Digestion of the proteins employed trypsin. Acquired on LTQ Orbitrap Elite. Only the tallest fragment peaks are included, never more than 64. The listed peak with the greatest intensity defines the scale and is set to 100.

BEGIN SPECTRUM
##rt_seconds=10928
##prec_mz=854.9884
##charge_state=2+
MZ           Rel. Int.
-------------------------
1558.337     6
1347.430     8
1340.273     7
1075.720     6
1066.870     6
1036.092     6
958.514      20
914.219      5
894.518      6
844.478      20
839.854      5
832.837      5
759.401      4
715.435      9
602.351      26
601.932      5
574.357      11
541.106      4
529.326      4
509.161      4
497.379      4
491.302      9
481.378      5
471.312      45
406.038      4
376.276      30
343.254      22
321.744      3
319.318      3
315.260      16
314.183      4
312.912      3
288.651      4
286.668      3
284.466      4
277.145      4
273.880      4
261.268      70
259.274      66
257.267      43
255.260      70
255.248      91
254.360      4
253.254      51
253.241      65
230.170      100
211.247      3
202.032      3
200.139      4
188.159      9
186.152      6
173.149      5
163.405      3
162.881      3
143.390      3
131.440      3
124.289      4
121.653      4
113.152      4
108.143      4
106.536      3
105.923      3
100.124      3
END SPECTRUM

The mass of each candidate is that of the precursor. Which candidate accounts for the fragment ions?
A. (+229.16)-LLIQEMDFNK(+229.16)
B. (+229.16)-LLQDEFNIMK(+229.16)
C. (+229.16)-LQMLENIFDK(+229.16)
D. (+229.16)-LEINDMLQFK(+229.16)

Final answer: C, (+229.16)-LQMLENIFDK(+229.16). Matched b and y ions: 2 for A, 2 for B, 8 for C and 2 for D.

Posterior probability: 99%
Peak annotations:
- y1, 376.276
- y2, 491.302
- b1, 343.254
- b2, 471.312
- b3, 602.351
- b4, 715.435
- b5, 844.478
- b6, 958.514
- a1, 315.260
- a3, 574.357
- intact tag, 230.170